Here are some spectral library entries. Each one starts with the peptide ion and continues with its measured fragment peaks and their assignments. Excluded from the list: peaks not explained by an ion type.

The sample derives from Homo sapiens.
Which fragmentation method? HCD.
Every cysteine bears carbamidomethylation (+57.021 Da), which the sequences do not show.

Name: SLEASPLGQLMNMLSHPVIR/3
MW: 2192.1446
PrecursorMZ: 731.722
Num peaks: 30
173.0938 3 int EA-CO
173.1290 100 a2
175.1190 7 y1
183.0765 6 int EA-H2O
183.1498 21 int PL-CO
185.0916 5 int SP
186.0874 6 int GQ
201.0867 4 int EA
201.1242 54 b2
211.1448 9 int PL
213.1602 4 int VI
215.1382 5 int LE-CO
243.1344 6 int LE
256.1302 4 int ASP
268.1642 8 int PLG
288.2018 4 y2
299.1738 5 int LGQ
330.1675 9 b3
484.3273 47 y4
621.3818 25 y5
708.4131 37 y6
748.3987 10 y13 2+
821.5016 35 y7
853.4658 8 y15 2+
952.5450 23 y8
1066.5884 39 y9
1197.6326 47 y10
1310.7010 24 y11
1438.7590 7 y12
1495.7811 25 y13
Posterior probability: 99%